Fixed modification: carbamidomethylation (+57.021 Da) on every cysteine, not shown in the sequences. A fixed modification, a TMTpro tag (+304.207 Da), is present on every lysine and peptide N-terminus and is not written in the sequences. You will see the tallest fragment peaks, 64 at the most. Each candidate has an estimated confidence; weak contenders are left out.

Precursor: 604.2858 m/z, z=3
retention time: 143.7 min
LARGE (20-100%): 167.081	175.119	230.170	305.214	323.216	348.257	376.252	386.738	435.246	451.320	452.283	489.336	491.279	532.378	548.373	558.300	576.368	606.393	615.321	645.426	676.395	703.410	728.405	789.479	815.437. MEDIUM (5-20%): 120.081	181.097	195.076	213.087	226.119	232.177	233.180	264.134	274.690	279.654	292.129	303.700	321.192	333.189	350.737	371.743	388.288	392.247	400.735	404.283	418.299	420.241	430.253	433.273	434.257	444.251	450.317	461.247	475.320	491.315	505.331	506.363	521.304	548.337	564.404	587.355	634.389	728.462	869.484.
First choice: FS(ph)LS(ph)PSLGPQASR
Estimated confidence: high
Other possibilities: none
Monoisotopic mass: 1809.8388 Da
Share of listed intensity explained: 23%
Bonds covered: 8 of 12
From protein: Protein FAM53C (FAM53C, Q9NYF3)
Protein positions: 231-243
Organism: Homo sapiens
Measured neutral mass: 1809.836 Da
Fragment ions:
120.081 → immonium F
175.119 → y1
279.654 → y5^2
305.214 → tag ion
333.189 → y3
452.283 → b1
461.247 → y4
521.304 → b2-H3PO4
558.300 → y5
615.321 → y6
634.389 → b3-H3PO4
728.405 → y7
815.437 → y8

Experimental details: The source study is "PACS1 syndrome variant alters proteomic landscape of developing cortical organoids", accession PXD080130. Sampled organism(s): Homo sapiens. Experimental condition: material: cortical organoids. Digestion of the proteins employed trypsin. Fragmentation was carried out by HCD, with Orbitrap Fusion Lumos as the instrument.